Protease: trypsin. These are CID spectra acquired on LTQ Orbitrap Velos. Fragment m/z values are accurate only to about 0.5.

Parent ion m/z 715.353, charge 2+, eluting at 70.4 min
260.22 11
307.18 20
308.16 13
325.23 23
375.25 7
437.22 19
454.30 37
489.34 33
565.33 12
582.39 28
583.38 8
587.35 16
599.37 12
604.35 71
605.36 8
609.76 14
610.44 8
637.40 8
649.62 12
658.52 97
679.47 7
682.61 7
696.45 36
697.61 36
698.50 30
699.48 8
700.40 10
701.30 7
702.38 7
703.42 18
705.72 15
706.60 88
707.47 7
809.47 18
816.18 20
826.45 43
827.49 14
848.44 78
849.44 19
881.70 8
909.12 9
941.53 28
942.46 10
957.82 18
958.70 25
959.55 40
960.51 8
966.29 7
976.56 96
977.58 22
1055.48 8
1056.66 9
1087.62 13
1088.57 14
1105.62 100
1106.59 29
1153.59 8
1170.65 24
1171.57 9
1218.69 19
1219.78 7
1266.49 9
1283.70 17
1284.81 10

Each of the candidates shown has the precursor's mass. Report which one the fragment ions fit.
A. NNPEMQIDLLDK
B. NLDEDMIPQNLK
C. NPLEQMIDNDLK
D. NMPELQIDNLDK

The answer is NPLEQMIDNDLK, option C. Match counts for b and y ions: 6 for A, 9 for B, 18 for C and 10 for D.

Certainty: high
Ions assigned: 260.22 = y2 | 375.25 = y3 | 489.34 = y4 | 604.35 = y5 | 848.44 = y7 | 976.56 = y8 | 1105.62 = y9 | 1218.69 = y10 | 658.52 = y11(2+) | 325.23 = b3 | 454.30 = b4 | 582.39 = b5 | 826.45 = b7 | 941.53 = b8 | 1055.48 = b9 | 1170.65 = b10 | 1283.70 = b11 | 587.35 = y5-NH3 | 700.40 = y6-NH3 | 959.55 = y8-NH3 | 1087.62 = y9-H2O | 1088.57 = y9-NH3 | 307.18 = b3-H2O | 437.22 = b4-NH3 | 565.33 = b5-NH3 | 809.47 = b7-NH3 | 1153.59 = b10-NH3 | 706.60 = prec-H2O(2+) | 583.38 = b5 isotope | 605.36 = y5 isotope | 827.49 = b7 isotope | 849.44 = y7 isotope | 942.46 = b8 isotope | 960.51 = y8-NH3 isotope | 977.58 = y8 isotope | 1106.59 = y9 isotope | 1171.57 = b10 isotope | 1219.78 = y10 isotope | 1284.81 = b11 isotope